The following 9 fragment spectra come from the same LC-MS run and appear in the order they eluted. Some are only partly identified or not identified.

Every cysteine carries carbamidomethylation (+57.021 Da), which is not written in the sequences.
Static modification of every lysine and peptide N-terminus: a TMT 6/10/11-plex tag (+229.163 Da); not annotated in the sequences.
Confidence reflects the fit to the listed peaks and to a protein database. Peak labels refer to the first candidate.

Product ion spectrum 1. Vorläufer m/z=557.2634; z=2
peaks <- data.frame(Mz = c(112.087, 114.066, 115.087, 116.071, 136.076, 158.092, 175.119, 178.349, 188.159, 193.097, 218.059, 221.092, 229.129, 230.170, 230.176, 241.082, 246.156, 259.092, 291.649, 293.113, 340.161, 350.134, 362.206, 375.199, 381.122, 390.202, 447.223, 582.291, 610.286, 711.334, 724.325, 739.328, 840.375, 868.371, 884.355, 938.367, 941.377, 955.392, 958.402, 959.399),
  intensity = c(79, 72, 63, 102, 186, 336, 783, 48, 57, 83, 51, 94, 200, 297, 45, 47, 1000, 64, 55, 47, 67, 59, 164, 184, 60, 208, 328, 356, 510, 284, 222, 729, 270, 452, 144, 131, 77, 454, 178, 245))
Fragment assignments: 175.119 y1 +R, 390.202 b1 +C, 447.223 b2 +G, 610.286 b3 +Y, 724.325 b4 +N, 158.092 y1-NH3, 362.206 a1, 582.291 a3, 112.087 imm. R-NH3, 136.076 imm. Y, 230.170 cleaved tag
Putative IDs:
  CGYNTNR (50%)

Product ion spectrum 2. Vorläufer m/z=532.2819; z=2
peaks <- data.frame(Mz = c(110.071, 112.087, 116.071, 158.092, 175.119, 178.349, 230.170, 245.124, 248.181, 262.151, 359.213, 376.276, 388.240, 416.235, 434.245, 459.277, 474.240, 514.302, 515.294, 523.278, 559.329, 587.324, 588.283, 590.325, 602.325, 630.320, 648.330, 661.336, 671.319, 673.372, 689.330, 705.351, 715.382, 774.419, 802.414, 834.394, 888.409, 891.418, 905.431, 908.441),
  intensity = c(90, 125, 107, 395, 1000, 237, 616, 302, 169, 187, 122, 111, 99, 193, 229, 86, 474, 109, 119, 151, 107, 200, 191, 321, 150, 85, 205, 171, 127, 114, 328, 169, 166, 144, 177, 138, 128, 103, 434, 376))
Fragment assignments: 175.119 y1 +R, 262.151 y2 +S, 590.325 y5 +LQS, 705.351 y6 +D, 359.213 b1 +E, 474.240 b2 +D, 587.324 b3 +L, 715.382 b4 +Q, 802.414 b5 +S, 158.092 y1-NH3, 245.124 y2-NH3, 559.329 a3, 774.419 a5, 523.278 precursor-H2O 2+, 112.087 imm. R-NH3, 230.170 cleaved tag
Putative IDs:
  EDLQSSR (80%)

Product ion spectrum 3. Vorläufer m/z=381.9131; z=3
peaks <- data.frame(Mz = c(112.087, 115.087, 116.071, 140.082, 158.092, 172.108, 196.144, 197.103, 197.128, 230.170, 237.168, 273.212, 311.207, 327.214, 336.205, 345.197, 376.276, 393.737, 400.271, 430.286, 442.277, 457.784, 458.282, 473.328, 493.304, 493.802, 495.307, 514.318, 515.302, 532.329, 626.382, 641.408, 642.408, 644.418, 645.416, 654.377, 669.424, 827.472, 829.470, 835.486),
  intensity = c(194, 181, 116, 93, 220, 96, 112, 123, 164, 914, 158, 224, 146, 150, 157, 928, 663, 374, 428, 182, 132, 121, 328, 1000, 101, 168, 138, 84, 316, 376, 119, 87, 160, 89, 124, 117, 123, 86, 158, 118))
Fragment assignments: nothing assigned
Putative IDs: no peptide assigned

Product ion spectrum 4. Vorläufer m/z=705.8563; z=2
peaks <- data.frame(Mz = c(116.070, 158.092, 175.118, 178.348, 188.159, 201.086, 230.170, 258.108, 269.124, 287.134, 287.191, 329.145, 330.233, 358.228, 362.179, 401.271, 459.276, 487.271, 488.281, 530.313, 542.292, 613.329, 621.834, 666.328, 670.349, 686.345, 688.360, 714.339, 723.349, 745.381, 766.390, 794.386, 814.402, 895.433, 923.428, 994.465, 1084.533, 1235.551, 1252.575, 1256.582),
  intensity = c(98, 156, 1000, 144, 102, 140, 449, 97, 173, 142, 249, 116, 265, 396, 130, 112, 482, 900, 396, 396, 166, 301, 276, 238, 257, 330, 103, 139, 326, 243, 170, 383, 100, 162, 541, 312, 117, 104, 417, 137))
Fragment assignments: nothing assigned
Putative IDs: not identified

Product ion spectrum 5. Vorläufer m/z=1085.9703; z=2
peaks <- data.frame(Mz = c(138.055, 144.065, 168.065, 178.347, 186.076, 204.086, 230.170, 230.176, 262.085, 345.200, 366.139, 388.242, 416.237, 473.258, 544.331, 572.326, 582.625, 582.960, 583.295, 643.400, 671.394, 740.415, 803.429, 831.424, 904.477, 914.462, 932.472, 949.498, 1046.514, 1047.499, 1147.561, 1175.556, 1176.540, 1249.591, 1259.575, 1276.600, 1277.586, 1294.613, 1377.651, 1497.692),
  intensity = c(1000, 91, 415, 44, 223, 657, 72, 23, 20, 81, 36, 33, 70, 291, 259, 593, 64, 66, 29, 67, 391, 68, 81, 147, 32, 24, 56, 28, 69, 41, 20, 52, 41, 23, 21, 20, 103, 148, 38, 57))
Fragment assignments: nothing assigned
Putative IDs: no peptide assigned

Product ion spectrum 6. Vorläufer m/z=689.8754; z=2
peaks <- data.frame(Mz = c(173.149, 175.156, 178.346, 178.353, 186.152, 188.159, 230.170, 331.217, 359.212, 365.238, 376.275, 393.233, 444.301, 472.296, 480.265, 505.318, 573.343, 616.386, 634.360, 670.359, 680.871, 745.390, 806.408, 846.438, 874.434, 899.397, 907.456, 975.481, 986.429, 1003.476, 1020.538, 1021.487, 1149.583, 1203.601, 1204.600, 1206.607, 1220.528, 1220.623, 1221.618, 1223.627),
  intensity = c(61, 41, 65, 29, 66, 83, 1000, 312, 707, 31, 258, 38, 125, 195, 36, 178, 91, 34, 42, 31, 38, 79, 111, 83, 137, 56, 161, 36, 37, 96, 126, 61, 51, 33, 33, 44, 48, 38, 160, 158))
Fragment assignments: 376.275 y1 +K, 505.318 y2 +E, 634.360 y3 +E, 806.408 y5 +DG, 907.456 y6 +T, 1020.538 y7 +I, 359.212 b1 +E, 472.296 b2 +I, 573.343 b3 +T, 745.390 b5 +DG, 874.434 b6 +E, 1003.476 b7 +E, 670.359 b4-H2O, 331.217 a1, 444.301 a2, 846.438 a6, 975.481 a7, 680.871 precursor-H2O 2+, 230.170 cleaved tag
Putative IDs:
  EITDGEEK (90%)

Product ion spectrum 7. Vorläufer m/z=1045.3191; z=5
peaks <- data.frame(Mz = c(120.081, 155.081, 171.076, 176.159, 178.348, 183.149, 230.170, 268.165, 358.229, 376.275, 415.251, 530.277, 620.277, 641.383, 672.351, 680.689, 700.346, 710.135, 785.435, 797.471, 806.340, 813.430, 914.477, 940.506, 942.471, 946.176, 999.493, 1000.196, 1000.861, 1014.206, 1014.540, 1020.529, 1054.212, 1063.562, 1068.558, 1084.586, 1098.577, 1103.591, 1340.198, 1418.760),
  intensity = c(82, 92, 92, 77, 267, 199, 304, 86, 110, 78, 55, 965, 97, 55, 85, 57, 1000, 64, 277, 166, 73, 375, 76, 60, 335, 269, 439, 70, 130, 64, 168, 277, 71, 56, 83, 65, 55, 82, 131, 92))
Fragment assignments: nothing assigned
Putative IDs: no reliable match

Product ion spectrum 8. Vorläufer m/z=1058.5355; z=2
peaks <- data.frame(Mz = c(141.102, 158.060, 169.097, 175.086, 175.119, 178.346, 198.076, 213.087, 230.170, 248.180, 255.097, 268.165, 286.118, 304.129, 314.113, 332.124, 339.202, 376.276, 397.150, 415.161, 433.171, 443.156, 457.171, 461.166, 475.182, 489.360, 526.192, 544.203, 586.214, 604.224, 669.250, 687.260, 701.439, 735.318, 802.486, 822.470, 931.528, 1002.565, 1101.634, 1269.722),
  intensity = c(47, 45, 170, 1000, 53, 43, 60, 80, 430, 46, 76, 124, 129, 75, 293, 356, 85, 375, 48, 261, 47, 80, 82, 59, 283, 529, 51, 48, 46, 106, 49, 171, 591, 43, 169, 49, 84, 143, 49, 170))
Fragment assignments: nothing assigned
Putative IDs: no peptide assigned

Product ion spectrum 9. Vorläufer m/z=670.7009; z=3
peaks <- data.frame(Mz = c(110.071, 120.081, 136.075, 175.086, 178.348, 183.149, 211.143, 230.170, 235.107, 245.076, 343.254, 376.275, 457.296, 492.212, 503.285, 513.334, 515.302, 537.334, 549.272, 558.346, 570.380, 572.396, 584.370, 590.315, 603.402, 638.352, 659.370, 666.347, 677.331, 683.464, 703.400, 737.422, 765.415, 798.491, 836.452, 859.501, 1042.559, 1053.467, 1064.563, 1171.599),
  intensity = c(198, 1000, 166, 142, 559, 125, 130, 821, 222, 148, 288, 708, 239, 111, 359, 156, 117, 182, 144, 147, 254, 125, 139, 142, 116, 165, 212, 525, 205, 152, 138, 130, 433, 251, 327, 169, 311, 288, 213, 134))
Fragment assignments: nothing assigned
Putative IDs: unknown

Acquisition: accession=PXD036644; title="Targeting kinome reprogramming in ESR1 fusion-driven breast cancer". Species listed for the study: Homo sapiens and Mus musculus. Cryo-pulverized tumors lysed in 8M urea, LysC/trypsin digested, TMT11 labelled, high-pH RP fractionated (96 to 25 fractions); Fe-NTA phosphopeptide enrichment; Easy-nLC 1200 with Orbitrap Fusion Lumos, HCD. Experimental condition: material: patient-derived xenograft tumor; clinical group: ER-positive breast cancer; fraction: 05. Protease: trypsin. Fragmentation | HCD.